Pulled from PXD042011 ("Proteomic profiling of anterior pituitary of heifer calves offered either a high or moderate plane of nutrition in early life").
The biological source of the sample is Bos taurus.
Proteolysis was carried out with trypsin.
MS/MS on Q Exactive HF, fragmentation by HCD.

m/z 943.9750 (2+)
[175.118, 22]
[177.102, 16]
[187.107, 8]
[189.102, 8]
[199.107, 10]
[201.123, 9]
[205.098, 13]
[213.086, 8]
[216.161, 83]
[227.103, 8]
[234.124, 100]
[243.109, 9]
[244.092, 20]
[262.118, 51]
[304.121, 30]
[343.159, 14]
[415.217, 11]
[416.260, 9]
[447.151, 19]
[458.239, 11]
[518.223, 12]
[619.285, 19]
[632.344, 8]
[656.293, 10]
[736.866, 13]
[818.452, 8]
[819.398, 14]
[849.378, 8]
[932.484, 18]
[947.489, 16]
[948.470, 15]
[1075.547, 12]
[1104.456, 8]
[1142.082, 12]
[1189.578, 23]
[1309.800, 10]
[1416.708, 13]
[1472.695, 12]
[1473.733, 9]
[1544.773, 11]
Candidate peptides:
#1 NEVQNLNQEMASLLQR, probability 99%
Mods: none
Calculated mass: 1885.9316 Da
Explained intensity: 21%
Backbone bonds with an ion: 9 of 15
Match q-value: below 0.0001
Taxon: Bos taurus
Observed mass: 1885.935 Da
Fragment annotation: 175.118 [y1]; 244.092 [b2]; 343.159 [b3]; 416.260 [y3]; 818.452 [y7]; 947.489 [y8]; 1075.547 [y9]; 1189.578 [y10]; 1416.708 [y12]; 1544.773 [y13]